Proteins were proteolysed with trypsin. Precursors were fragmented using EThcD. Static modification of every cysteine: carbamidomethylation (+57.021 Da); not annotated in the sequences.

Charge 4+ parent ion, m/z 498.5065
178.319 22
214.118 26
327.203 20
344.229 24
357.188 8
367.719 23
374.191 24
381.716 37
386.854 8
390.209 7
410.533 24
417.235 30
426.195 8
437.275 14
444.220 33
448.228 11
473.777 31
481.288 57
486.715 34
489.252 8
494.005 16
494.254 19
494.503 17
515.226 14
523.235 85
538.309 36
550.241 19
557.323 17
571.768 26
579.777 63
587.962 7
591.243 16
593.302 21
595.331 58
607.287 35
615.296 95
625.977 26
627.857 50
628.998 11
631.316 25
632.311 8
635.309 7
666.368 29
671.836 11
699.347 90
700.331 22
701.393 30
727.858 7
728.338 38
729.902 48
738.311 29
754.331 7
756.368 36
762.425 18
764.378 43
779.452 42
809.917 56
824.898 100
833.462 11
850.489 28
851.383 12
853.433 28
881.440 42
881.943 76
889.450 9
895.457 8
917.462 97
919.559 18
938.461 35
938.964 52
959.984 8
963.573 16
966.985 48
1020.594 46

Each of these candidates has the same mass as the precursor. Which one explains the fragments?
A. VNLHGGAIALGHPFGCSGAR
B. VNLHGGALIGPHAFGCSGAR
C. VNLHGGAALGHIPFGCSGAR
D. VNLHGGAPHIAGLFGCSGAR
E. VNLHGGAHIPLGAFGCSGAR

VNLHGGAIALGHPFGCSGAR (A).

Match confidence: 99%
Assigned peaks: 214.118 [b2] | 327.203 [b3] | 344.229 [c3] | 374.191 [z4] | 381.716 [b8^2] | 386.854 [y11^3] | 390.209 [y4] | 410.533 [y12^3] | 417.235 [b9^2] | 426.195 [y8^2] | 448.228 [y13^3] | 473.777 [b10^2] | 481.288 [c4] | 486.715 [z9^2] | 494.005 [precursor-18^4] | 494.254 [precursor-17^4] | 494.503 [precursor-17^4+i] | 515.226 [z10^2] | 523.235 [y10^2] | 538.309 [c5] | 550.241 [y5] | 571.768 [z11^2] | 579.777 [y11^2] | 587.962 [z18^3] | 591.243 [z6] | 593.302 [y18^3] | 595.331 [c6] | 607.287 [z12^2] | 615.296 [y12^2] | 625.977 [z19^3] | 627.857 [c13^2] | 631.316 [y19^3] | 632.311 [b7-17] | 666.368 [c7] | 671.836 [y13^2] | 699.347 [z14^2] | 701.393 [c14^2] | 727.858 [z15^2] | 729.902 [c15^2] | 738.311 [z7] | 754.331 [y7] | 756.368 [z16^2] | 762.425 [b8] | 764.378 [y16^2] | 779.452 [c8] | 809.917 [c16^2] | 824.898 [z17^2] | 833.462 [b9] | 850.489 [c9] | 851.383 [y8] | 853.433 [c17^2] | 881.440 [z18^2] | 881.943 [c18^2] | 889.450 [y18^2] | 917.462 [c19^2] | 938.461 [z19^2] | 938.964 [z19^2+i] | 963.573 [c10] | 1020.594 [c11]